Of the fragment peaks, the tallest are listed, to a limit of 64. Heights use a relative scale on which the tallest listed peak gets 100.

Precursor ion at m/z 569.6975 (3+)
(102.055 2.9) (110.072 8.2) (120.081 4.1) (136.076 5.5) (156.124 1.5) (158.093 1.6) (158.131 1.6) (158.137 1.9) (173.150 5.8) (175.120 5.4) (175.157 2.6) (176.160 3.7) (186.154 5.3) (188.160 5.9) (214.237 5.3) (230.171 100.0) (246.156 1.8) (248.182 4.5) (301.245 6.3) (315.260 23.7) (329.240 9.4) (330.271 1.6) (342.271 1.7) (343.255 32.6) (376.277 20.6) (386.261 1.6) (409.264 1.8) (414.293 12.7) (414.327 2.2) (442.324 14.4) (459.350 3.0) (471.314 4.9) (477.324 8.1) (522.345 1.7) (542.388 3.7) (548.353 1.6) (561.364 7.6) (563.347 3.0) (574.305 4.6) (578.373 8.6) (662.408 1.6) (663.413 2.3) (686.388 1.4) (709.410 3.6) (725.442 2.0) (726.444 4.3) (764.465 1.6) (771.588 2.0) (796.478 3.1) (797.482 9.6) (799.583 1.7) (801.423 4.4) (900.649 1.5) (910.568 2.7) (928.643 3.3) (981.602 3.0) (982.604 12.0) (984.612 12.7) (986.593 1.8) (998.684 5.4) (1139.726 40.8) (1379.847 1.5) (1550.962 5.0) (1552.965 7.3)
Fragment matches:
  376.277 y1+
  709.410 y4+
  329.240 b1+
  442.324 b2+
  799.583 b3+
  998.684 b5+
  301.245 a1+
  414.327 a2+
  771.588 a3+
  102.055 immonium E
  120.081 immonium F
  230.171 whole tag
Ranking: {"(+229.16)-VLK(+229.16)QAFGEK(+229.16)": "85%", "something else": "15%"}
Share of listed intensity explained: 36%
Bonds covered: 5 of 8
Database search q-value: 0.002
From protein: Syntenin-1 (SDCBP, O00560)
Measured neutral mass: 1706.071 Da

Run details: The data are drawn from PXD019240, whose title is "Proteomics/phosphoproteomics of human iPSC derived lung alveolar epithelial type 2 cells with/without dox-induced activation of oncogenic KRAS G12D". Biological source: Homo sapiens. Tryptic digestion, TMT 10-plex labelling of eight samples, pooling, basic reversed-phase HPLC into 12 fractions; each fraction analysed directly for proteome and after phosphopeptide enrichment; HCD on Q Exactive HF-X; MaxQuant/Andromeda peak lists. Experimental condition: strain: iPSC line with NKX2-1 GFP and SFTPC tdTomato reporters; material: iPSC-derived alveolar epithelial type 2 cells; genotype: doxycycline-inducible KRAS G12D in AAVS1; extract: whole proteome; tmt mix: doxycycline vs vehicle. enzyme=trypsin. The instrument used was Q Exactive HF-X. Where isotope peaks gave a fragment's charge, it was converted to its singly charged m/z.